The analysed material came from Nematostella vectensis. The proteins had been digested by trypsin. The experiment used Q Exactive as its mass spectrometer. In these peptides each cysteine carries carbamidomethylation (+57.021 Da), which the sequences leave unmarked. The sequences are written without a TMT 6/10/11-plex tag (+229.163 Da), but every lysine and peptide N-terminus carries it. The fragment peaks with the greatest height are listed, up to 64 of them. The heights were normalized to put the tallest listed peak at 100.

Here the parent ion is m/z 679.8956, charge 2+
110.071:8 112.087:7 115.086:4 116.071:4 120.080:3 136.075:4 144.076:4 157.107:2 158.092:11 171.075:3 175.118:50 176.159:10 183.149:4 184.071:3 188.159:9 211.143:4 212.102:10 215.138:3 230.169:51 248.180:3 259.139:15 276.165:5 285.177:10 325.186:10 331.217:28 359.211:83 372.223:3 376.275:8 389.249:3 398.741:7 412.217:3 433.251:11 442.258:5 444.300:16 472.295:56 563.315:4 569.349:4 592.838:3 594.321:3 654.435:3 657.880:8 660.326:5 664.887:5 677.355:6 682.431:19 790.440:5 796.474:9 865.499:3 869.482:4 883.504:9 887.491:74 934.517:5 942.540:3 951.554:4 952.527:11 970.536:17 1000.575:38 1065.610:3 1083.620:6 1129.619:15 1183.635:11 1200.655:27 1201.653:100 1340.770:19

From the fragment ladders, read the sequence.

The neutral mass is 1357.777 Da for the 2+ precursor at m/z 679.8956.

y ladder (C-terminus first), start = water + proton (19.018):
y1 175.118: +156.100 = R
y2 276.165: +101.047 = T
y3 389.249: +113.084 = L/I
y5 563.315: +174.066 = maybe S + S
y6 677.355: +114.040 = N
y7 790.440: +113.085 = L/I
y8 887.491: +97.051 = P
y9 1000.575: +113.084 = L/I
Gap between the last y ion and the whole peptide (MH+): 358.21 = E with the terminal +229.16

b ladder as read from the N-terminus, with a proton (1.007) as the base:
b1 359.211: +358.204 = E with the terminal +229.16
b2 472.295: +113.084 = L/I
b3 569.349: +97.054 = P
b4 682.431: +113.082 = L/I
b5 796.474: +114.043 = N
b6 883.504: +87.030 = S
b7 970.536: +87.032 = S
b8 1083.620: +113.084 = L/I
MH+ - H2O - last b ion: 257.15 = tentatively R + T, order unknown

The peptide ELPLNSSLTR is the match, with a theoretical mass of 1357.777 Da. The steps do not tell L from I, so the letters chosen there are not shown by the ladders.

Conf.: very high, 99%
Fragment assignments: y1 175.12, y2 276.17, y3 389.25, y5 563.32, y6 677.36, y7 790.44, y8 887.49, y9 1000.58, b1 359.21, b2 472.30, b3 569.35, b4 682.43, b5 796.47, b6 883.50, b7 970.54, b8 1083.62, y1-H2O 157.11, y1-NH3 158.09, y2-NH3 259.14, y3-NH3 372.22, y6-NH3 660.33, y8-H2O 869.48, b6-H2O 865.50, b7-H2O 952.53, b8-H2O 1065.61, a1 331.22, a2 444.30, a4 654.44, a7 942.54, int(LP-CO) 183.15, int(LP) 211.14, int(LT) 215.14, int(PLN) 325.19, int(PLNS) 412.22, R-NH3 immonium 112.09, tag ion 230.17